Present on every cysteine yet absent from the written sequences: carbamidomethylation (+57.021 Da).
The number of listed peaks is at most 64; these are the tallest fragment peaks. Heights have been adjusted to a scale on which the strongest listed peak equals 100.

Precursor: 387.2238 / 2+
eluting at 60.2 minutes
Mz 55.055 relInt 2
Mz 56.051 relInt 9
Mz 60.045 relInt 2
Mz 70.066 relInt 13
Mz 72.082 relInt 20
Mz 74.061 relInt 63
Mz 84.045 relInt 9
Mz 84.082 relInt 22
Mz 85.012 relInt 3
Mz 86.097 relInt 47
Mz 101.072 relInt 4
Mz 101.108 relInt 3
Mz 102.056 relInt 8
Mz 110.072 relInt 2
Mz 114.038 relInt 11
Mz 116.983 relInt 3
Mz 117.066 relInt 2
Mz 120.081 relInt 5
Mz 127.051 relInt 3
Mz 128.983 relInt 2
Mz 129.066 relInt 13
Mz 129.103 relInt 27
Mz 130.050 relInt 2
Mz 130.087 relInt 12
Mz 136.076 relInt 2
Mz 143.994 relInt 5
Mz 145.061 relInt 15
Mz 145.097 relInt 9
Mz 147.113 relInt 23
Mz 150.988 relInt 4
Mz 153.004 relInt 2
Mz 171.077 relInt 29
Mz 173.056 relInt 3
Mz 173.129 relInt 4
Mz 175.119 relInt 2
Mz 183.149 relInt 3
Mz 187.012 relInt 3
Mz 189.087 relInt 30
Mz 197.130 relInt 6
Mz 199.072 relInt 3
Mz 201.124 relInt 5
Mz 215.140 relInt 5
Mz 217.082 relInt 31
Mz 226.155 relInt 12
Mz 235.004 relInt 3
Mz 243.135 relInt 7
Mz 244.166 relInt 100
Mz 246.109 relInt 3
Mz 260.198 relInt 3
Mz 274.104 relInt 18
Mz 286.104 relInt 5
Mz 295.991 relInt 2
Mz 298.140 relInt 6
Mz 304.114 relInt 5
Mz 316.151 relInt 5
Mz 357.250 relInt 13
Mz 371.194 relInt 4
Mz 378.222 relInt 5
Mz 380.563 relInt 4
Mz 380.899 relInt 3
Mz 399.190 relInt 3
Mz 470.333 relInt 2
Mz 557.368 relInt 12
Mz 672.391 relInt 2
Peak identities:
60.045  Imm-S
70.066  Imm-P
74.061  a1
84.082  Imm-K-NH3
86.097  Imm-L/I
101.108  Imm-K
129.103  y1-H2O
130.087  y1-NH3
147.113  y1
173.129  int. SL-CO
189.087  a2
199.072  b2-H2O
201.124  int. SL
217.082  b2
226.155  y2-H2O
244.166  y2
286.104  b3-H2O
298.140  int. DSL-H2O
304.114  b3
316.151  int. DSL
357.250  y3
378.222  parent-H2O++
399.190  b4-H2O
470.333  y4
557.368  y5
672.391  y6
What it could be:
1. TDSLLPK, 99%
PTMs: none
Precursor error: -0.0 ppm
Backbone bonds with an ion: 6 of 6
From protein: Large ribosomal subunit protein uL1m (Mrpl1, Q99N96)
Neutral mass: 772.433 Da

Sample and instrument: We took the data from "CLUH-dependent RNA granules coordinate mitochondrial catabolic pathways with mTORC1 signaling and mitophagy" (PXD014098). Sampled organism(s): Mus musculus. The sample: material: primary hepatocytes; genotype: liver-specific Cluh knockout. Protein digestion was performed with trypsin. Fragmentation was carried out by HCD, with Q Exactive as the instrument.